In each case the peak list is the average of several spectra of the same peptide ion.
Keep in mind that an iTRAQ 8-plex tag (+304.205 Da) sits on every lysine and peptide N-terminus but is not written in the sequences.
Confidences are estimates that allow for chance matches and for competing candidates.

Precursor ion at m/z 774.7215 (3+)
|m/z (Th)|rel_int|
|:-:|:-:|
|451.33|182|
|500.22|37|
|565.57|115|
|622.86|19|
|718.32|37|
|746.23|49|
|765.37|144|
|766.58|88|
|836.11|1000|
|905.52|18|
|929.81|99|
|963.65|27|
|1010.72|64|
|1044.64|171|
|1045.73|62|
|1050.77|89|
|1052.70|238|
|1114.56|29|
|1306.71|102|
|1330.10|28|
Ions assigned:
b11²⁺: 836.11
y1: 451.33
b6: 1044.64
y2: 565.57
b8: 1306.71
y5: 929.81
b6 iso1: 1045.73
y7-NH3: 1114.56
Proposed sequence: NAIYDYFDSNYSNK (90%)
PTMs: only the fixed ones
Calculated monoisotopic mass: 2321.1426 Da
Bonds covered: 6 of 13
Taxon: Arabidopsis thaliana

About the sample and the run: Material from Arabidopsis thaliana was analysed. Spectra were acquired by CID fragmentation. Fragments were measured at unit resolution, so match them within 0.5 m/z.